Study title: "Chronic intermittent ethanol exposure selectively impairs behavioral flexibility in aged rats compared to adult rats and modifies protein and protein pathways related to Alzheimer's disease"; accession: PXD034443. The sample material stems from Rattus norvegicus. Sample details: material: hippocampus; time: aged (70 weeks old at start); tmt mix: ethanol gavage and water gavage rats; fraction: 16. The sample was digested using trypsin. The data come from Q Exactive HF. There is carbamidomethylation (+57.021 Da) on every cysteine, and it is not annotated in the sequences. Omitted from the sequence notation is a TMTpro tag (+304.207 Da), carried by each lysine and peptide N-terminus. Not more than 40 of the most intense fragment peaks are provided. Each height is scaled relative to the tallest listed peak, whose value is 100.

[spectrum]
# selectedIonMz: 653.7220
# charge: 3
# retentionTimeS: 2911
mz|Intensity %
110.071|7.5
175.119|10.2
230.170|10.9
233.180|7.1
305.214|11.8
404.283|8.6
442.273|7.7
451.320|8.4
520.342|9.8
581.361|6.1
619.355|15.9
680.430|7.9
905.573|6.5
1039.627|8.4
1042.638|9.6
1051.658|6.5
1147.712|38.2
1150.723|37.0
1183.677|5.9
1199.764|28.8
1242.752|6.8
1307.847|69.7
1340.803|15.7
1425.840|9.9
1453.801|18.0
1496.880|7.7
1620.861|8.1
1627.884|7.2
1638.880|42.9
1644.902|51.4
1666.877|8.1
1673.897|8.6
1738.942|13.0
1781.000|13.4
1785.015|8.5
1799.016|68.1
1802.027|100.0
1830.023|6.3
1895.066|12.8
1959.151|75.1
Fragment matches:
175.119 → y1+ +R
619.355 → y5+
1051.658 → y6+ +K
1150.723 → y7+ +V
1425.840 → y10+ +STS
1496.880 → y11+ +A
1340.803 → b8+
1959.151 → precursor+
305.214 → cleaved tag
Top candidate: SAASTSVKPIFSR
Confidence: good, 85%
Could also be: none
PTMs: only the fixed ones; Chemical formula: C75[13C]14H149N19[15N]4O25; Calculated mass: 1958.1446 Da; Intensity explained: 24%; Cleavages seen: 6 of 12; Protein: NADH dehydrogenase [ubiquinone] 1 alpha subcomplex subunit 6 (Ndufa6, D4A3V2); Position in protein: 13-25; Cleavage: one end was not made by the enzyme; Order taken from the database: S1-A2, S4-S6, P9-S12